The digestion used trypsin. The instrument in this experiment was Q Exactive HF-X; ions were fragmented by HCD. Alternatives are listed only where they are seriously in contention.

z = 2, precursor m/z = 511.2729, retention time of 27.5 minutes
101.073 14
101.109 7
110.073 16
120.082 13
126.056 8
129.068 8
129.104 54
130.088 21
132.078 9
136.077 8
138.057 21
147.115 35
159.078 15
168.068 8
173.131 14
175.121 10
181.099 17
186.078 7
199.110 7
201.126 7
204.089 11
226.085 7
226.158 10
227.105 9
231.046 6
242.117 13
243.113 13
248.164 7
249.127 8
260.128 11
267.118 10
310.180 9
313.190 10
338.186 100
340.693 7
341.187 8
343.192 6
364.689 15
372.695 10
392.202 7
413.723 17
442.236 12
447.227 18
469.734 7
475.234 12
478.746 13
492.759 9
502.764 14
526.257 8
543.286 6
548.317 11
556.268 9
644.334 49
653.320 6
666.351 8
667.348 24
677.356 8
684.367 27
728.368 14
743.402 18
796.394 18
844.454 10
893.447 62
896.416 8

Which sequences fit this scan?
KPETIN(deam)YR (very high)

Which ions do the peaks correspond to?
101.109 a1+ | 136.077 imm Y | 175.121 y1+ | 226.158 b2+ | 338.186 y2+ | 447.227 y7++ | 502.764 precursor-NH3++ | 556.268 int. PETIN(deam) | 666.351 b6-H2O+ | 667.348 y5+ | 684.367 b6+ | 796.394 y6+ | 893.447 y7+

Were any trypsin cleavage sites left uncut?
There are none.

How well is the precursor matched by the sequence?
Error in ppm: +7.1 (calculated m/z 511.2693).

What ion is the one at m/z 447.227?
That's y7++ at m/z 447.227, in other words the last 7 residues (PETINYR), charge 2+.